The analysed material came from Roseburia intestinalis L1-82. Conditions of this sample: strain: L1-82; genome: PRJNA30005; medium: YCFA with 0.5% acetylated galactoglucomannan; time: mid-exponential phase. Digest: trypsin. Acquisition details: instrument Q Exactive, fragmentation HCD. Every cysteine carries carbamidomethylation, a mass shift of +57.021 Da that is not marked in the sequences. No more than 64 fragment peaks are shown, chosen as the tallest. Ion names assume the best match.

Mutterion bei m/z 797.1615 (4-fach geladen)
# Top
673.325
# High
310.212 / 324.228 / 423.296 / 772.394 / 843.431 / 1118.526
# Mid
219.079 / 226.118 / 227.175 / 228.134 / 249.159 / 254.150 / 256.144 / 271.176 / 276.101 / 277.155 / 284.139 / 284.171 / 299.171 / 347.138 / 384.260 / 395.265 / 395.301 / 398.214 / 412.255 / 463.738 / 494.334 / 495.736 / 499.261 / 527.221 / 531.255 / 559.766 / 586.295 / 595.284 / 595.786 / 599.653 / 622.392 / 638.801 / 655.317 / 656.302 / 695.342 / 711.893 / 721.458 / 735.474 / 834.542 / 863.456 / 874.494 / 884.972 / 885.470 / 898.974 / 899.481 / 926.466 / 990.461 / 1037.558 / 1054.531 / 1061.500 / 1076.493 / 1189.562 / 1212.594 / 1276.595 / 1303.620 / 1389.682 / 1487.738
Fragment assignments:
- 284.171: y2 +HK
- 398.214: y3 +N
- 499.261: y4 +T
- 586.295: y5 +S
- 673.325: y6 +S
- 772.394: y7 +V
- 843.431: y8 +A
- 990.461: y9 +M(ox)
- 495.736: y9++
- 1061.500: y10 +A
- 531.255: y10++
- 1118.526: y11 +G
- 559.766: y11++
- 1189.562: y12 +A
- 595.284: y12++
- 1276.595: y13 +S
- 638.801: y13++
- 1389.682: y14 +L
- 695.342: y14++
- 310.212: b3 +VPI
- 423.296: b4 +I
- 494.334: b5 +A
- 721.458: b8 +GGL
- 834.542: b9 +I
- 711.893: b14++
- 863.456: b17++ +VM(ox)G
- 898.974: b18++ +A
- 655.317: y6-H2O
- 656.302: y6-NH3
- 926.466: y9-CH4SO
- 463.738: y9-CH4SO++
- 1054.531: y11-CH4SO
- 1212.594: y13-CH4SO
- 395.301: a4
- 219.079: internal-AM(ox)
- 227.175: internal-II
- 228.134: internal-GGL
- 276.101: internal-M(ox)GA
- 299.171: internal-IAGG
- 324.228: internal-PII
- 347.138: internal-AGAM(ox)
- 395.265: internal-PIIA
- 595.786: y12++ isotope
Peptide call: VPIIAGGLITDKEDVM(ox)GALSAGAM(ox)AVSSTNHK
Est. probability: 99%
Lower-ranked matches: none
Modified residues: oxidation on M16 and oxidation on M24
Theoretical neutral mass: 3184.6108 Da
Error: +1.9 ppm
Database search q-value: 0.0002
Protein: Glycerol uptake operon antiterminator regulatory protein (glpP, C7GAT0)
Location: 154-185
Taxon: Roseburia intestinalis